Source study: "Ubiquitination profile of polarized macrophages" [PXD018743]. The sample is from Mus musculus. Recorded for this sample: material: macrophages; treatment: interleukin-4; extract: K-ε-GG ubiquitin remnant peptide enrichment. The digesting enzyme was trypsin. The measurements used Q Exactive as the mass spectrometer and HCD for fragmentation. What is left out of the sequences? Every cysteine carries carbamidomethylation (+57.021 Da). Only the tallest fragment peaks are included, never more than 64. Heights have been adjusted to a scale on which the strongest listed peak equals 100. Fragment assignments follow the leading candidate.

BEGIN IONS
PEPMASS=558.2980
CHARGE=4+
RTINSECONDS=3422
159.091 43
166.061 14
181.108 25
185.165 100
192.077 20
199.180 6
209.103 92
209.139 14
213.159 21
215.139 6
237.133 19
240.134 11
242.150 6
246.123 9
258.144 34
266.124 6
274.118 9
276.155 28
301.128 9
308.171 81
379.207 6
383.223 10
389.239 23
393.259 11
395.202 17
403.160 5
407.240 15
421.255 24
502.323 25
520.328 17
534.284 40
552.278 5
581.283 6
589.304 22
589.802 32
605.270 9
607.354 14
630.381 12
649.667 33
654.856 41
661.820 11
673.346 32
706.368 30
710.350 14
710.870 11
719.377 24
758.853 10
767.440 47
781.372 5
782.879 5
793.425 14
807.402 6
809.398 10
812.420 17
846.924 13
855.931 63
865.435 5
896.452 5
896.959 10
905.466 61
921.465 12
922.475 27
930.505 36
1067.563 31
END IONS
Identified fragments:
immonium W: 159.091
AH-28 internal: 181.108
a2: 185.165
AH internal: 209.103
HV-28 internal: 209.139
b2: 213.159
HV internal: 237.133
LQ internal: 242.150
SW-28 internal: 246.123
y2-18: 258.144
QH internal: 266.124
SW internal: 274.118
y2: 276.155
HY internal: 301.128
VAH internal: 308.171
LQH internal: 379.207
y3: 389.239
a4: 393.259
AHVS internal: 395.202
SWE internal: 403.160
VAHV internal: 407.240
b4: 421.255
y4: 502.323
b5: 520.328
y8^2: 534.284
y9-18^2: 589.304
y9-17^2: 589.802
b6: 607.354
y5: 630.381
y15^3: 649.667
y10^2: 654.856
y16^3: 673.346
y17^3: 706.368
y11-17^2: 710.870
y11^2: 719.377
y6: 767.440
y12^2: 812.420
y13-18^2: 846.924
y13^2: 855.931
y14-17^2: 896.959
y14^2: 905.466
b8: 922.475
y7: 930.505
y8: 1067.563
Rank 1: LVAHVSWELQHYHQLLEK
Certainty: 0.99
Modifications: none; Calculated mass: 2229.1695 Da; Share of listed intensity explained: 87%; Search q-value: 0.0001; Species: Mus musculus; Measured neutral mass: 2229.163 Da